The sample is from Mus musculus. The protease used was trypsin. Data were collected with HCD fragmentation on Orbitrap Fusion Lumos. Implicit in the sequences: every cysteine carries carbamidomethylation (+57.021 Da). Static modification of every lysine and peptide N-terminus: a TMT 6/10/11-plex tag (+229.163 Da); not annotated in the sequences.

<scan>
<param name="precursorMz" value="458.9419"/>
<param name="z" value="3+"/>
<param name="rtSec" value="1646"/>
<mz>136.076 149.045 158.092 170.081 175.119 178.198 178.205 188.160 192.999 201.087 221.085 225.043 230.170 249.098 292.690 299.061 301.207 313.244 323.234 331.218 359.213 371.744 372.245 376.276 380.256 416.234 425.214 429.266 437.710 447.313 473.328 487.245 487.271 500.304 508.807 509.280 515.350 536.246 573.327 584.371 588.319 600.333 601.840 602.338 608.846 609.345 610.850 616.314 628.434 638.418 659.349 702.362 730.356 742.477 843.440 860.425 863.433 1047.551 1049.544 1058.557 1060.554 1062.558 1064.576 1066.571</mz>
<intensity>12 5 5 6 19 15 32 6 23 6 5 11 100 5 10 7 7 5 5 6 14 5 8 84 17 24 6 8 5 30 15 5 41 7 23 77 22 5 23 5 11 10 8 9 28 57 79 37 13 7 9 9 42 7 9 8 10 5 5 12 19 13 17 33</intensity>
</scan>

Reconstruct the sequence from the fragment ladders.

Given a precursor m/z of 458.9419 and a charge of 3+, the neutral mass equals 1373.804 Da.

b-ion series, N-terminus onward, starting at 1.007 (a proton):
b1 359.213: +358.206 = E with the terminal +229.16
b2 416.234: +57.021 = G
b3 487.271: +71.037 = A
b4 616.314: +129.043 = E
b5 730.356: +114.042 = N
b6 843.440: +113.084 = L/I
From the last b ion up to MH+ less water: 513.36 = a gap that could be K(+229.16) + R

These singly charged ions give only part of the sequence: EGAENL{513.36}. Mass does not tell L from I, so L stands for either.

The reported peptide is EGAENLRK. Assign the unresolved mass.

- RK[+229.1629]: calculated 513.359, observed 513.36
The peptide's calculated mass is 1373.803 Da.

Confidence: firm
Peak identities: intact tag 230.170, y3++ 323.234, a1 331.218, b1 359.213, y4-NH3++ 371.744, y1 376.276, y4++ 380.256, b2 416.234, b3 487.271, y7++ 508.807, y2-NH3 515.350, a4 588.319, b4 616.314, y3-NH3 628.434, a5 702.362, b5 730.356, y4-NH3 742.477, b6 843.440